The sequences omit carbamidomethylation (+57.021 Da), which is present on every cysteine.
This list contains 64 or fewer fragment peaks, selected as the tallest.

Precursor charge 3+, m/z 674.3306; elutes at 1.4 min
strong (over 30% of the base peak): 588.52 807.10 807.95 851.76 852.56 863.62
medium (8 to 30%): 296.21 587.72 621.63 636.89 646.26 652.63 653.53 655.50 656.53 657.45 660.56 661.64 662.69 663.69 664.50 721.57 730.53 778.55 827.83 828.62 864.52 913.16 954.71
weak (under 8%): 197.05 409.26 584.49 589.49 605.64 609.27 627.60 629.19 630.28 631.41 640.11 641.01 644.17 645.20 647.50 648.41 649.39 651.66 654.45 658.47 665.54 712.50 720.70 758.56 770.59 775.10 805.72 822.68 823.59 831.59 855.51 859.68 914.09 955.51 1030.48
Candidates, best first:
1. [Delta:H(2)C(2)]-LGVLGDWSHPYLTM[Oxidation]DFK (60%)
Measured neutral mass: 2019.970 Da
Peak labels: 1030.48: y8; 584.49: y9²⁺; 778.55: y12²⁺; 863.62: y14²⁺; 913.16: y15²⁺; 197.05: b2; 296.21: b3; 807.10: y13²⁺ or b14²⁺

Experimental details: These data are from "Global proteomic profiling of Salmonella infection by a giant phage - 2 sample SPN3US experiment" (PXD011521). Enzymatic digestion was performed using trypsin. Acquisition instrument: LTQ Orbitrap Velos. MS2 resolution: low (0.5 m/z tolerance).